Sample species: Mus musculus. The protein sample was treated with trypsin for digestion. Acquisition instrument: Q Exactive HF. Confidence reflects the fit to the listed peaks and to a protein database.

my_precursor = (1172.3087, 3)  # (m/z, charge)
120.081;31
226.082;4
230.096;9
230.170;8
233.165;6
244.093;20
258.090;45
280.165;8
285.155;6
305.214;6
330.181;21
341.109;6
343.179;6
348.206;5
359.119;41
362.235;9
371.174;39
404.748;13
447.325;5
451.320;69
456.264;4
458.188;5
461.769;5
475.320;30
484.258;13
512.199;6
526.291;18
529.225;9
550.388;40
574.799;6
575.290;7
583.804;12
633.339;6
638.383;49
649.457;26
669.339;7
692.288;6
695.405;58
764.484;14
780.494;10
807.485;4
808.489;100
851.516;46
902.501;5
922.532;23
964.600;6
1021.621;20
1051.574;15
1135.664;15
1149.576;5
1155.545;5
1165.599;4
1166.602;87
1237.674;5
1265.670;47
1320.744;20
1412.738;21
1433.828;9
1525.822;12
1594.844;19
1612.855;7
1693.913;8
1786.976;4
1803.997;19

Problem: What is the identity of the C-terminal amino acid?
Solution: Lysine [K].

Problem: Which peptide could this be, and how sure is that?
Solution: (+304.21)-GLYGINEDVFLSVPC(+57.02)ILGQNGISDVVK(+304.21) 0.99

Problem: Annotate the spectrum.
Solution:
y1: 451.320
y2: 550.388
y3: 649.457
y4: 764.484
y5: 851.516
y6: 964.600
y7: 1021.621
y8: 1135.664
y10: 1320.744
y11: 1433.828
y14: 1803.997
y14^2: 902.501
b1: 362.235
b2: 475.320
b3: 638.383
b4: 695.405
b5: 808.489
b6: 922.532
b7: 1051.574
b8: 1166.602
b9: 1265.670
b10: 1412.738
b11: 1525.822
b12: 1612.855
y14-NH3: 1786.976
b8-NH3: 1149.576
b12-H2O: 1594.844
b13-H2O: 1693.913
a2: 447.325
a5: 780.494
a9: 1237.674
int(NE-H2O): 226.082
int(PC(+57.02)-CO): 230.096
int(NE): 244.093
int(PC(+57.02)): 258.090
int(GIN): 285.155
int(NED-H2O): 341.109
int(NED): 359.119
int(PC(+57.02)I): 371.174
int(NEDV): 458.188
int(PC(+57.02)IL): 484.258
int(PC(+57.02)ILGQ): 669.339
immonium F: 120.081
intact tag: 305.214

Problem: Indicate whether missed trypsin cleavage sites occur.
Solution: Missed cleavages: none.

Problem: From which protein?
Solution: L-lactate dehydrogenase A chain (Ldha, P06151), residues 279 to 305.

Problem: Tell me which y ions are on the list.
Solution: y1, y2, y3, y4, y5, y6, y7, y8, y10, y11 and y14.

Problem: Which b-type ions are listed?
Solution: b1, b2, b3, b4, b5, b6, b7, b8, b9, b10, b11 and b12.